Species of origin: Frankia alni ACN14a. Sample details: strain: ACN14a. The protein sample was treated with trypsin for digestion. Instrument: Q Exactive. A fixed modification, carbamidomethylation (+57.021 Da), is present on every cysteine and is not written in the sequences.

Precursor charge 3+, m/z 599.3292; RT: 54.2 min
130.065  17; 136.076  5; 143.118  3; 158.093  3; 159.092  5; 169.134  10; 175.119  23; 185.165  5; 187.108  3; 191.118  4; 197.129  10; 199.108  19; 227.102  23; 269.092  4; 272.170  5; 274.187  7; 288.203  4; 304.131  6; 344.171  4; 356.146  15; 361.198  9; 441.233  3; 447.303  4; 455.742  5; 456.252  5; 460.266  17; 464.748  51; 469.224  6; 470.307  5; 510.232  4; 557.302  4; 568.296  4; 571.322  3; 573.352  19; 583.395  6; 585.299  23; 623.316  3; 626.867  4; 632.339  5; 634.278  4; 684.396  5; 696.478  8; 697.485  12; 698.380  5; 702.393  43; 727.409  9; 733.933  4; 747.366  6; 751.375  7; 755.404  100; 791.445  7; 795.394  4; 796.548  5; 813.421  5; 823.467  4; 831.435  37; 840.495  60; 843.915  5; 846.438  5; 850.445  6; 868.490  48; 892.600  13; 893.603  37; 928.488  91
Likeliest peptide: RLGEELGLPEEIVWR
ID confidence: 99%
PTMs: none | Molecular formula: C81H130N22O24 | Backbone bonds with an ion: 11 of 14 | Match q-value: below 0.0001 | Source protein: GMP synthase [glutamine-hydrolyzing] (guaA, Q0RRK6) | Protein's organism: Frankia alni | Measured neutral mass: 1794.966 Da | Order not fixed by the main ion series: R1-E4
Identified fragments:
| m/z | ion |
|---|---|
| 755.404 | b7 |
| 928.488 | y7 |
| 840.495 | a8 |
| 464.748 | y7^2 |
| 868.490 | b8 |
| 702.393 | y5 |
| 831.435 | y6 |
| 585.299 | b5 |
| 175.119 | y1 |
| 227.102 | int(PE) |
| 573.352 | y4 |
| 199.108 | int(PE-CO) |
| 460.266 | y3 |
| 356.146 | int(PEE) |
| 361.198 | y2 |
| 727.409 | a7 |
| 455.742 | y7-H2O^2 |
| 813.421 | y6-H2O |
| 456.252 | b4 |
| 159.092 | W immonium |
| 698.380 | b6 |
| 557.302 | a5 |
| 568.296 | int(PEEIV) |
| 344.171 | y2-NH3 |
| 158.093 | y1-NH3 |